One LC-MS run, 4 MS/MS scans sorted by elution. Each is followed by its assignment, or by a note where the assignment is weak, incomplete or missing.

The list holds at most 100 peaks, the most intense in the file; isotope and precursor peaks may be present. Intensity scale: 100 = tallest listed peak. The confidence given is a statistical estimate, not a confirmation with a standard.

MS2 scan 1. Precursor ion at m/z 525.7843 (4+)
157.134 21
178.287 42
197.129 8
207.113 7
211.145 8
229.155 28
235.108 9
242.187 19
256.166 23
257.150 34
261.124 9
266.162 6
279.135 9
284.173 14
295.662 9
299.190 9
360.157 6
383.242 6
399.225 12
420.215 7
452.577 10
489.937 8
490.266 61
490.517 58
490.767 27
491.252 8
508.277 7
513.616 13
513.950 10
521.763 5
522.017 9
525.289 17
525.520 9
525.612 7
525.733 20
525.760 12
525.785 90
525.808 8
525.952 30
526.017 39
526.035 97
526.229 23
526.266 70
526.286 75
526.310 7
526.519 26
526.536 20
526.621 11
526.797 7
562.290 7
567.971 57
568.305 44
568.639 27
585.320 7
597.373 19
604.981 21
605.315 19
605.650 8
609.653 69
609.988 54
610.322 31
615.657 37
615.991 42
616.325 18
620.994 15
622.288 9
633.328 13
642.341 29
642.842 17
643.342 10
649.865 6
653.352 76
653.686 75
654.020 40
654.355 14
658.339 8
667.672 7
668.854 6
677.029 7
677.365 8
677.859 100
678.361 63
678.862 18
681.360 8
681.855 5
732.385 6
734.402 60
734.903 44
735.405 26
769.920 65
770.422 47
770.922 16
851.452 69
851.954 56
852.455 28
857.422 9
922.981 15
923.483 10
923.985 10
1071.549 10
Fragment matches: y2 (284.173) | y3 (383.242) | y5 (597.373) | y5(2+) (299.190) | y10(2+) (585.320) | y11(2+) (642.341) | y12(2+) (677.859) | y13(2+) (734.402) | y13(3+) (489.937) | y14(2+) (769.920) | y14(3+) (513.616) | y15(2+) (851.452) | y15(3+) (567.971) | y16(2+) (922.981) | y16(3+) (615.657) | y17(3+) (653.352) | y17(4+) (490.266) | y18(3+) (677.029) | b3 (256.166) | b4 (399.225) | b5 (562.290) | b6 (633.328) | y2-18 (266.162) | y12-18(2+) (668.854) | p(4+) (525.785) | internal YA-28 (207.113) | internal IE(+14.02)-28 (229.155) | internal YA (235.108) | internal IE(+14.02) (257.150) | internal IE(+14.02)Y (420.215) | internal AIE(+14.02)Y (491.252) | y17(4+) isotope (490.517) | y17(4+) 2nd isotope (490.767) | y14(3+) isotope (513.950) | y15(3+) isotope (568.305) | y15(3+) 2nd isotope (568.639) | y16(3+) isotope (615.991) | y16(3+) 2nd isotope (616.325) | y11(2+) isotope (642.842) | y11(2+) 2nd isotope (643.342) | y17(3+) isotope (653.686) | y17(3+) 2nd isotope (654.020) | y17(3+) 3rd isotope (654.355) | y18(3+) isotope (677.365) | y12(2+) isotope (678.361) | y12(2+) 2nd isotope (678.862) | y13(2+) isotope (734.903) | y13(2+) 2nd isotope (735.405) | y14(2+) isotope (770.422) | y14(2+) 2nd isotope (770.922) | y15(2+) isotope (851.954) | y15(2+) 2nd isotope (852.455) | y16(2+) isotope (923.483) | y16(2+) 2nd isotope (923.985)
Peptide call: AAIE(+14.02)YAIANDRDSVTLVHK (strong, 90%)

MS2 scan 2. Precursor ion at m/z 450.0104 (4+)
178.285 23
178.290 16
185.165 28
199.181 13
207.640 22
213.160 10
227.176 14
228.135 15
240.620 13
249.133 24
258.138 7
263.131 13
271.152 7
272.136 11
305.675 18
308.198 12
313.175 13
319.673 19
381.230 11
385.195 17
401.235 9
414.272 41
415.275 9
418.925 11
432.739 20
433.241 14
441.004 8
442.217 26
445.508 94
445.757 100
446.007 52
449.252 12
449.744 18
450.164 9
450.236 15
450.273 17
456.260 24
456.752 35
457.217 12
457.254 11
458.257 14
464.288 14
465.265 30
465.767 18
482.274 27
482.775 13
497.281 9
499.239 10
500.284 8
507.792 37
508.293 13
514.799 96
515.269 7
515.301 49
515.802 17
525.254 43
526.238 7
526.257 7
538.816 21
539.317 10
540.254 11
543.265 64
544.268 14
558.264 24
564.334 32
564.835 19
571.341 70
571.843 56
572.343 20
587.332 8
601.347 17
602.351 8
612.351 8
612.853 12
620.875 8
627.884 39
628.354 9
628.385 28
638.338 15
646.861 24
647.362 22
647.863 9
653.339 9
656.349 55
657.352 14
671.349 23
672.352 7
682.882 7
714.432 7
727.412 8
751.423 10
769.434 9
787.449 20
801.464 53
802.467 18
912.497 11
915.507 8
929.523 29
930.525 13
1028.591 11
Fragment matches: y4 (414.272) | y4(2+) (207.640) | b4 (500.284) | b7 (727.412) | b8(2+) (432.739) | b9(2+) (482.274) | b10(2+) (538.816) | b11(2+) (612.351) | b12-18(2+) (646.861) | y4 isotope (415.275) | b8(2+) isotope (433.241) | b9(2+) isotope (482.775) | b10(2+) isotope (539.317) | b11(2+) isotope (612.853) | b12-18(2+) isotope (647.362) | b12-18(2+) 2nd isotope (647.863)
Peptide call: RLTEAGVHVIFSAPGLK as its M+2 isotope (moderate, 80%)

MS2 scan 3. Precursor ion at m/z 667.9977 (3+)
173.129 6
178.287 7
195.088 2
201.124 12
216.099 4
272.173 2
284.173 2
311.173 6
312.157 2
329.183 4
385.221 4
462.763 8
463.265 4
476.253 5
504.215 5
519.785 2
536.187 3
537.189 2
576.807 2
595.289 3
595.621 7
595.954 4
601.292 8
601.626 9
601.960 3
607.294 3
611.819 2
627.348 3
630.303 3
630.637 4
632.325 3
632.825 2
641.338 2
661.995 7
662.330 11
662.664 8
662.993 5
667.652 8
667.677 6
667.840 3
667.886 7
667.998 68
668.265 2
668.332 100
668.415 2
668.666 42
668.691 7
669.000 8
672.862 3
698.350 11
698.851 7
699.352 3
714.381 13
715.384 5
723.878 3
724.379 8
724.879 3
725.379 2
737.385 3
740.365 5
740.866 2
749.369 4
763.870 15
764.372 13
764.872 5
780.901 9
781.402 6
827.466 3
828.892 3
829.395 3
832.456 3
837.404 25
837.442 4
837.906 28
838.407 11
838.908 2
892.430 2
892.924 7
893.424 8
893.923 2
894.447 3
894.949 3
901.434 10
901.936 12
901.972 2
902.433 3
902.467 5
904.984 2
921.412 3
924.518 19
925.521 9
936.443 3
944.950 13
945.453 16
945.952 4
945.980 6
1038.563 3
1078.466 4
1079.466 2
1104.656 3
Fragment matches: y2 (284.173) | y3 (385.221) | y5 (627.348) | y6 (714.381) | y7 (827.466) | y8 (924.518) | y8(2+) (462.763) | y9 (1038.563) | y9(2+) (519.785) | y10(2+) (576.807) | y12(2+) (698.350) | y13(2+) (763.870) | y14(2+) (837.404) | y15(2+) (901.434) | y15(3+) (601.292) | y16(2+) (944.950) | y16(3+) (630.303) | b2 (201.124) | b3 (329.183) | b4 (476.253) | b5 (607.294) | b9 (1078.466) | y11-17(2+) (632.325) | y14-17(2+) (828.892) | y15-18(2+) (892.430) | y15-17(2+) (892.924) | y16-17(2+) (936.443) | b3-18 (311.173) | b3-17 (312.157) | a2 (173.129) | p-18(3+) (661.995) | p(3+) (667.998) | internal SQ (216.099) | y8(2+) isotope (463.265) | y15(3+) isotope (601.626) | y15(3+) 2nd isotope (601.960) | y16(3+) isotope (630.637) | y11-17(2+) isotope (632.825) | p-18(3+) isotope (662.330) | p-18(3+) 2nd isotope (662.664) | p-18(3+) 3rd isotope (662.993) | p(3+) isotope (668.332) | p(3+) 2nd isotope (668.666) | p(3+) 3rd isotope (669.000) | y12(2+) isotope (698.851) | y12(2+) 2nd isotope (699.352) | y6 isotope (715.384) | y13(2+) isotope (764.372) | y13(2+) 2nd isotope (764.872) | y14-17(2+) isotope (829.395) | y14(2+) isotope (837.906) | y14(2+) 2nd isotope (838.407) | y14(2+) 3rd isotope (838.908) | y15-17(2+) isotope (893.424) | y15-17(2+) 2nd isotope (893.923) | y15(2+) isotope (901.936) | y15(2+) 2nd isotope (902.433) | y8 isotope (925.521) | y16(2+) isotope (945.453) | y16(2+) 2nd isotope (945.952) | b9 isotope (1079.466)
Peptide call: LSQFMDQNNPLSEITHK (very strong, 99%)

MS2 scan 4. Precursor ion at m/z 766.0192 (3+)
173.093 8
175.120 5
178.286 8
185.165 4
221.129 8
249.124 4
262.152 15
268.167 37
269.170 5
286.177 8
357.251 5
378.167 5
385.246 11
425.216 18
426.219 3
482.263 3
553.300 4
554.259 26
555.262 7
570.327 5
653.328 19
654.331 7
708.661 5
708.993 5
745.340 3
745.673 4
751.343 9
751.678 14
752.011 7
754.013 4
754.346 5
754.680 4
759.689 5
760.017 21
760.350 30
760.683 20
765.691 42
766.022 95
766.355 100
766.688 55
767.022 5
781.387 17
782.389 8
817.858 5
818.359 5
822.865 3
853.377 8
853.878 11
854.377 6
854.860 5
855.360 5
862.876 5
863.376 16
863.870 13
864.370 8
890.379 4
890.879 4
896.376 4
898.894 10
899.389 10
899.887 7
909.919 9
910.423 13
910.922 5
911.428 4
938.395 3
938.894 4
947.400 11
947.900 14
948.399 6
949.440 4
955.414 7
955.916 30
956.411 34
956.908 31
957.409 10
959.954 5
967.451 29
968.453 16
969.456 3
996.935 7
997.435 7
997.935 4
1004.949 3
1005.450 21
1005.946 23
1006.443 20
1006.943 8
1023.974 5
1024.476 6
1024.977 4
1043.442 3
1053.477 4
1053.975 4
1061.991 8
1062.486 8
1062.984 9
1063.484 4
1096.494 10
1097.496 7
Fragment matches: y1 (175.120) | y2 (262.152) | y3 (425.216) | y4 (554.259) | y5 (653.328) | y6 (781.387) | y7 (910.423) | y8 (967.451) | y9 (1096.494) | y19(3+) (708.661) | b2 (173.093) | b3 (286.177) | b4 (385.246) | b6 (570.327) | y8-18 (949.440) | y15-18(2+) (854.860) | y16-18(2+) (890.379) | y17-18(2+) (947.400) | y17-17(2+) (947.900) | y18-18(2+) (996.935) | y19-18(2+) (1053.477) | b3-18 (268.167) | b5-17 (482.263) | b6-17 (553.300) | a4 (357.251) | p-18(3+) (760.017) | p(3+) (766.022) | b3-18 isotope (269.170) | y3 isotope (426.219) | y4 isotope (555.262) | y5 isotope (654.331) | y19(3+) isotope (708.993) | p-18(3+) isotope (760.350) | p-18(3+) 2nd isotope (760.683) | p(3+) isotope (766.355) | p(3+) 2nd isotope (766.688) | p(3+) 3rd isotope (767.022) | y6 isotope (782.389) | y15-18(2+) isotope (855.360) | y16-18(2+) isotope (890.879) | y7 isotope (911.428) | y17-17(2+) isotope (948.399) | y8 isotope (968.453) | y8 2nd isotope (969.456) | y18-18(2+) isotope (997.435) | y18-18(2+) 2nd isotope (997.935) | y19-18(2+) isotope (1053.975) | y9 isotope (1097.496)
Peptide call: ATIVNAGSSDFLEGEQVEYSR with an aluminium ion in place of three protons (+23.958 Da) (unlocalised) (strong, 90%)

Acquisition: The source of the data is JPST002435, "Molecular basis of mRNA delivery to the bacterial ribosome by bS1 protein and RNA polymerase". The material is from Escherichia coli. The protease here was trypsin. Mass spectrometer Orbitrap Fusion Lumos, fragmentation HCD.